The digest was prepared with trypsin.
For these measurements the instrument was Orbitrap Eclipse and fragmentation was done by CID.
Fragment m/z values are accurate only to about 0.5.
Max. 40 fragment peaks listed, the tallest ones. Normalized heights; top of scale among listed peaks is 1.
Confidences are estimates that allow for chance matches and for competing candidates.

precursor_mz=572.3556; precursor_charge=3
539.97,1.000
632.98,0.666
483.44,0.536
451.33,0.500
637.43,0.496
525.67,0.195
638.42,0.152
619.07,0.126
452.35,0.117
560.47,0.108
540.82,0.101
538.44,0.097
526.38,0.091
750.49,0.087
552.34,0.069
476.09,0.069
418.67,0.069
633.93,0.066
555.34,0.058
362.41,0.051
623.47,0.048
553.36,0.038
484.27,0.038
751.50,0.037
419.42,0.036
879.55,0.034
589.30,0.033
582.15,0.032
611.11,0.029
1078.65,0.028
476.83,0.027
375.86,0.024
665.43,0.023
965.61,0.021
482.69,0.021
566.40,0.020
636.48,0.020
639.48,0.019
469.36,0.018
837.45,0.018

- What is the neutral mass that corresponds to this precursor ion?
  It is 1714.045 Da, since (m/z − 1.00728) × 3 gives that value.

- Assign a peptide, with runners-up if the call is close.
  1. [+304.2071]-HLPALELWK[+304.2071], probability 99%

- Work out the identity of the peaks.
  b7++ (539.97); b8++ (632.98); b6++ (483.44); y1 (451.33); y2 (637.43); y2 isotope (638.42); y1 isotope (452.35); y3 (750.49); b2 (555.34); b4++ (362.41); y3 isotope (751.50); y4 (879.55); b7 (1078.65); y3++ (375.86); b6 (965.61)

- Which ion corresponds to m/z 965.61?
  The ion observed at m/z 965.61 is b6. It represents the first 6 residues (HLPALE), charge 1+.

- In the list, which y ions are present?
  y1, y2, y3 and y4.